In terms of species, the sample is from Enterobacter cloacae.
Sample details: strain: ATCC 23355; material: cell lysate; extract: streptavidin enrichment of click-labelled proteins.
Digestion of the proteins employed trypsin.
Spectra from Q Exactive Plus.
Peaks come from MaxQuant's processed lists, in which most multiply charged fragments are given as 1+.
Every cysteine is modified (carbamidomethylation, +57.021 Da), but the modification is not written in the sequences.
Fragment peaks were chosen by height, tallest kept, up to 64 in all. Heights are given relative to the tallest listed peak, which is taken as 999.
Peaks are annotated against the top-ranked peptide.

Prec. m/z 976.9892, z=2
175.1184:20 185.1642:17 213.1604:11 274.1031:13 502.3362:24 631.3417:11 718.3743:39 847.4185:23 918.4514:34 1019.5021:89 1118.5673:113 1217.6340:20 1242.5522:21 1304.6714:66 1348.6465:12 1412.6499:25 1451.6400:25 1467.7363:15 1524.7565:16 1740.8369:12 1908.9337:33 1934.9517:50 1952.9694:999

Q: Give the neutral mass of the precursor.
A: 1951.964 Da. Working: subtract the proton mass 1.00728 from the m/z, then multiply by 2.

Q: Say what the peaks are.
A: 631.3417: y6 | 718.3743: y7 | 847.4185: y8 | 918.4514: y9 | 1019.5021: y10 | 1118.5673: y11 | 1217.6340: y12 | 1304.6714: y13 | 1467.7363: y14 | 1524.7565: y15 | 1740.8369: y17 | 213.1604: b2 | 185.1642: a2 | 274.1031: int(SEG)

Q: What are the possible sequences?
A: LVSEGYSVVTAESGQEGLK - very high, 99%

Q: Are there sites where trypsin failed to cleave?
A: Zero missed sites.